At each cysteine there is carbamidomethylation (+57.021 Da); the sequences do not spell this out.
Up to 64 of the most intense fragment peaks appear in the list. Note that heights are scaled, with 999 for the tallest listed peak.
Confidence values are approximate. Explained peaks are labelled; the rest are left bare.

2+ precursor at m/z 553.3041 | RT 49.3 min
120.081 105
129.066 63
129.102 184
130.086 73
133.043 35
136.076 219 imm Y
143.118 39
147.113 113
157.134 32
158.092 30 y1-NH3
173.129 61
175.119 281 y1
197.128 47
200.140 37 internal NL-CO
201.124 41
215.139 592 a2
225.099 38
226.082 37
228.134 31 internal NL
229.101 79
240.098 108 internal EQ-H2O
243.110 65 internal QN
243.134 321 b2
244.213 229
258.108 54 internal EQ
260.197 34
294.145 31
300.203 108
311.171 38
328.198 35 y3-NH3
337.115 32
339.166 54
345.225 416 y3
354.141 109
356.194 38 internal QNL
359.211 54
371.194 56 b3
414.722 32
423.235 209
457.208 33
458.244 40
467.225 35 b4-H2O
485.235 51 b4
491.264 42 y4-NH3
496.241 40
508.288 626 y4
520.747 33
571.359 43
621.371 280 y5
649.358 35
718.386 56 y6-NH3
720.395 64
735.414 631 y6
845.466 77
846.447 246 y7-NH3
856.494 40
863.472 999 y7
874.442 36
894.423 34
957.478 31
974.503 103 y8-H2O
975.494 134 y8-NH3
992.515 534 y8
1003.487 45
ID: IEQNLYGIR (near certain, 99%)
Calculated monoisotopic mass: 1104.5928 Da | Mass error: +0.8 ppm | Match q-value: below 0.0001 | From protein: Uncharacterized protein (EHI_035980, C4M7F7) | Protein positions: 543-551 | Order taken from the database: G7-I8

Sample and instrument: Material from Entamoeba histolytica HM-1:IMSS was analysed. Recorded for this sample: strain: HM-1:IMSS; material: trophozoites; genotype: HA-EhRacM overexpression; treatment: DSP crosslinking; medium: BIS medium; extract: anti-HA co-immunoprecipitation eluate. Proteolytic enzyme: trypsin. The data come from Orbitrap Fusion Lumos.